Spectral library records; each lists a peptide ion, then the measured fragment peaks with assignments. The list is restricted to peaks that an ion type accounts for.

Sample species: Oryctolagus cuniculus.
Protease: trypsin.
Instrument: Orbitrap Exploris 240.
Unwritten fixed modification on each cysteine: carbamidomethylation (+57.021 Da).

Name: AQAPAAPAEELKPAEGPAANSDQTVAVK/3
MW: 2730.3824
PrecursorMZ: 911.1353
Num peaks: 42
129.102 24 y(1)-H2O
130.086 7 y(1)-NH3
141.102 24 internal AP-CO
147.113 9 y(1)
169.097 50 internal AP
172.108 5 a(2)
183.077 26 b(2)-NH3
200.103 100 b(2)
226.119 7 internal GPA
240.134 50 internal APA
246.181 6 y(2)
271.140 34 b(3)
297.155 5 internal QAP
298.139 17 internal PAE
311.172 19 internal APAA
317.218 14 y(3)
351.169 9 b(4)-NH3
416.288 6 y(4)
422.206 6 b(5)-NH3
427.183 29 internal PAEE
439.232 9 b(5)
510.270 13 b(6)
517.333 6 y(5)
540.268 24 internal PAEEL
645.397 10 y(6)
668.361 23 internal PAEELK
777.893 7 y(16)++
841.940 7 y(17)++
842.440 8 y(17)++ isotope
847.441 7 y(8)
961.497 13 y(9)
1032.527 9 y(10)
1103.560 7 y(11)
1111.582 34 y(22)++
1147.089 6 y(23)++
1231.144 14 y(25)++
1257.644 15 y(13)
1457.732 5 y(15)
1537.760 5 y(16)-NH3
1554.785 57 y(16)
1682.883 6 y(17)
1683.875 7 y(17) isotope
Confidence: secure, 99%

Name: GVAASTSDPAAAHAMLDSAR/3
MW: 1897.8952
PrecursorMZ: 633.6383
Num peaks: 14
110.071 100 imm. H
129.102 46 a(2)
157.097 16 b(2)
158.093 5 y(1)-NH3
175.119 20 y(1)
228.135 14 b(3)
333.188 6 y(3)
605.804 17 y(12)++
692.342 5 y(6)
763.380 10 y(7)
900.432 10 y(8)
971.473 9 y(9)
1042.508 6 y(10)
1210.605 9 y(12)
Confidence: secure, 99%

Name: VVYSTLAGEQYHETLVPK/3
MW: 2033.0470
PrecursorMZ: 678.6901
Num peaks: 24
110.071 19 imm. H
129.102 38 y(1)-H2O
130.087 10 y(1)-NH3
136.076 68 imm. Y
147.113 25 y(1)
169.133 5 internal VP-CO
171.149 100 a(2)
185.165 25 internal LV-CO
187.144 9 internal TL-CO
197.128 7 internal VP
199.144 40 b(2)
213.160 9 internal LV
215.139 10 internal TL
223.108 6 internal YS-CO
226.156 17 y(2)-H2O
233.093 6 internal YS-H2O
244.166 95 y(2)
251.102 5 internal YS
343.238 6 y(3)
686.346 9 y(12)++
823.469 5 y(7)
986.535 5 y(8)
1300.658 9 y(11)
1371.691 7 y(12)
Confidence: secure, 99%